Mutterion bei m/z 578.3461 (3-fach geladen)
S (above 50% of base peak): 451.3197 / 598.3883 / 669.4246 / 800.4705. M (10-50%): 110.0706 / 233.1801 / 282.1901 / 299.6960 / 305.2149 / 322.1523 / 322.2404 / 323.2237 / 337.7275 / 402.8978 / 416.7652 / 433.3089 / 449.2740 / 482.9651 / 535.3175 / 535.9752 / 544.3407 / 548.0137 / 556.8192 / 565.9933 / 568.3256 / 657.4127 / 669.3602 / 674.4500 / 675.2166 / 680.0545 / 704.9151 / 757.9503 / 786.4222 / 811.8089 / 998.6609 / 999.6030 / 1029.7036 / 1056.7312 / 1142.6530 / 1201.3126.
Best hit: [TMTpro]-KIQASTMAFK[TMTpro]
Confidence: moderate
Not ruled out: K[TMTpro]IQASTMAFK[TMTpro] (very low)
These differ only in where the modification sits.
Species: Homo sapiens
Observed mass: 1732.016 Da
What each peak is (best match): y1 at 451.3197, y2 at 598.3883, y3 at 669.4246, y4 at 800.4705, b3++ at 337.7275, y2++ at 299.6960, b8++ at 568.3256, b1 at 433.3089, cleaved tag at 305.2149, b5++ at 416.7652, b3 at 674.4500

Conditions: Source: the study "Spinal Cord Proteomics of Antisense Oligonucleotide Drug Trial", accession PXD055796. Material from Homo sapiens was analysed. Sample details: run type: fraction series; material: spinal cord tissue; extract: high-pH reversed-phase peptide fraction; fraction: 24. Proteins were subjected to digestion with trypsin. Acquired on Orbitrap Astral with HCD.